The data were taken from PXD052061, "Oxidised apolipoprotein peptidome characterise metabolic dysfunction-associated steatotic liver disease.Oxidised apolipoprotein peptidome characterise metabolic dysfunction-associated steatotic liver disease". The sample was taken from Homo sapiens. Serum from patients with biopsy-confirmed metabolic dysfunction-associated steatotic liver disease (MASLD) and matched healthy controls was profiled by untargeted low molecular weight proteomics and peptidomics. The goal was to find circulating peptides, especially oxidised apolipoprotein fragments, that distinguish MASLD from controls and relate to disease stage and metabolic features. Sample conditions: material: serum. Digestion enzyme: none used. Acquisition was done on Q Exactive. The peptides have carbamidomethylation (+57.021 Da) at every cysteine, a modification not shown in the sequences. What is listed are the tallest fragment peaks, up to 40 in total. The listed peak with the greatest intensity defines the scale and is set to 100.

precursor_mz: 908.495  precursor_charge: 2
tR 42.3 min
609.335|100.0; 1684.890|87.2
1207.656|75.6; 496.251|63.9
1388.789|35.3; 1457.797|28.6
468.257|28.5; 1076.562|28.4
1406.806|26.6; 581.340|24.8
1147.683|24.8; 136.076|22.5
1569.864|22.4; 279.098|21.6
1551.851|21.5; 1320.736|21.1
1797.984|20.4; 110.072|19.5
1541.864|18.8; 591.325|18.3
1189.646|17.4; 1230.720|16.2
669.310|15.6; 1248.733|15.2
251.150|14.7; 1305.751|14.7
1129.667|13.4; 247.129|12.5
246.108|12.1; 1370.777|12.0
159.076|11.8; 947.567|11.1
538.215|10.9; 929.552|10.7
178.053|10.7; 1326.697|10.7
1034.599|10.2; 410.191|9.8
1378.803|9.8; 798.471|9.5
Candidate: SASLHLPKLSITGTYDL, 99%
Intensity explained: 89% | Species: Homo sapiens | Neutral mass: 1814.975 Da
Matched peaks:
609.335|100.0 [b6+]; 1684.890|87.2 [b16+]
1207.656|75.6 [y11+]; 496.251|63.9 [b5+]
1388.789|35.3 [b14-H2O+]; 1457.797|28.6 [y13+]
468.257|28.5 [a5+]; 1076.562|28.4 [unassigned]
1406.806|26.6 [b14+]; 581.340|24.8 [a6+]
1147.683|24.8 [b11+]; 136.076|22.5 [imm(Y)]
1569.864|22.4 [b15+]; 279.098|21.6 [int YD]
1551.851|21.5 [b15-H2O+]; 1320.736|21.1 [y12+]
1797.984|20.4 [unassigned]; 110.072|19.5 [imm(H)]
1541.864|18.8 [a15+]; 591.325|18.3 [b6-H2O+]
1189.646|17.4 [y11-H2O+]; 1230.720|16.2 [b12-H2O+]
669.310|15.6 [y6+]; 1248.733|15.2 [b12+]
251.150|14.7 [int LH]; 1305.751|14.7 [b13+]
1129.667|13.4 [b11-H2O+]; 247.129|12.5 [y2+]
246.108|12.1 [b3+]; 1370.777|12.0 [unassigned]
159.076|11.8 [b2+]; 947.567|11.1 [b9+]
538.215|10.9 [unassigned]; 929.552|10.7 [b9-H2O+]
178.053|10.7 [unassigned]; 1326.697|10.7 [unassigned]
1034.599|10.2 [b10+]; 410.191|9.8 [y3+]
1378.803|9.8 [a14+]; 798.471|9.5 [unassigned]